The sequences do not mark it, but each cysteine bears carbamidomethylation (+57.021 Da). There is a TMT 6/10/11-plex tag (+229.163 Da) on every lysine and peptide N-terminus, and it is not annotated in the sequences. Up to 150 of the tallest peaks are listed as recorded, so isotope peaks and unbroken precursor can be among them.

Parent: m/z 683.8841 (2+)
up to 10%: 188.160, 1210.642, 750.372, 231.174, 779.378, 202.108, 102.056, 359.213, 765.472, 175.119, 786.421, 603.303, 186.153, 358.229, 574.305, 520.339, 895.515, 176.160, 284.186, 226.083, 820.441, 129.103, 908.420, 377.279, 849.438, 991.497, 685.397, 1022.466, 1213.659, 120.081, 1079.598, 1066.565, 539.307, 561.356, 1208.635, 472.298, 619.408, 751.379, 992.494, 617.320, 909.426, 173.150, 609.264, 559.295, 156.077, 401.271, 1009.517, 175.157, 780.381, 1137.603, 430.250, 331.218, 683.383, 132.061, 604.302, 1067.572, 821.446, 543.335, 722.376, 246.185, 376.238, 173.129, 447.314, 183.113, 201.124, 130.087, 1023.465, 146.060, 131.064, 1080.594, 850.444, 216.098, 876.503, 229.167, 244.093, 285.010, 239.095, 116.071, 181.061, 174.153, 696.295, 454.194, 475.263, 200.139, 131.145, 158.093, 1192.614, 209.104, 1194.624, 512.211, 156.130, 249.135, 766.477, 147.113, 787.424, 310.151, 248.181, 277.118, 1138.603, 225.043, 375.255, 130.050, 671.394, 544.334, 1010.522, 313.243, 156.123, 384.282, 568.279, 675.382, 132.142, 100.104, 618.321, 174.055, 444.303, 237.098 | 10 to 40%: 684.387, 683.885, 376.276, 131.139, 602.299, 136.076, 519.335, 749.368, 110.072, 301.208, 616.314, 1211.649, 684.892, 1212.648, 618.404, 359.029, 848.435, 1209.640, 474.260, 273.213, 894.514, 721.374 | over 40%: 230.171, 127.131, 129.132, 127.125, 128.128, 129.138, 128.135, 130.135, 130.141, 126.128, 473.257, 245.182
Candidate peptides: {"AGDEFVE[+14.0157]K": "90%"}
Mods: methylation on E7; Elemental formula: C56[13C]8H101N11[15N]2O19; Calculated mass: 1365.7546 Da; Explained intensity: 73%; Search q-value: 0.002; Source protein: Hydroxyacyl-coenzyme A dehydrogenase, mitochondrial (Hadh, Q61425); Location: 88-95; Order not shown by the fragments: none
Identified fragments:
- y1, 376.276
- y2, 519.335
- y3, 618.404
- y4, 765.472
- y5, 894.514
- y7, 1066.565
- b1, 301.208
- b2, 358.229
- b3, 473.257
- b4, 602.299
- b5, 749.368
- b6, 848.435
- b7, 991.497
- y5-H2O, 876.503
- a1, 273.213
- a4, 574.305
- a5, 721.374
- a6, 820.441
- precursor²⁺, 683.885
- immonium E, 102.056
- immonium F, 120.081
- whole tag, 230.171
- reporter ion, 126.128
- reporter ion, 127.125
- reporter ion, 127.131
- reporter ion, 128.128
- reporter ion, 128.135
- reporter ion, 129.132
- reporter ion, 129.138
- reporter ion, 130.135
- reporter ion, 130.141
- reporter ion, 131.139
- reporter ion, 131.145
- reporter ion 13C, 132.142
- whole tag 13C, 231.174
- y1 13C, 377.279
- b3 13C, 474.260
- b3 13C2, 475.263
- y2 13C, 520.339
- b4 13C, 603.303
- b4 13C2, 604.302
- y3 13C, 619.408
- precursor²⁺ 13C, 684.387
- precursor²⁺ 13C2, 684.892
- precursor²⁺ 13C3, 685.397
- a5 13C, 722.376
- b5 13C, 750.372
- b5 13C2, 751.379
- y4 13C, 766.477
- a6 13C, 821.446
- b6 13C, 849.438
- b6 13C2, 850.444
- y5 13C, 895.515
- b7 13C, 992.494
- y7 13C, 1067.572

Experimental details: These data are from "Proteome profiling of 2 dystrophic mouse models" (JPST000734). The sample comes from Mus musculus. Conditions of this sample: strain: C57BL/6 background; material: tibialis anterior muscle; health: mixed: healthy and Duchenne muscular dystrophy models; multiplexed genotypes: wild type, mdx, mdx52 (3 mice each); fraction: IEF fraction 37. The sample was digested using trypsin. Precursors were fragmented using HCD; instrument: Q Exactive.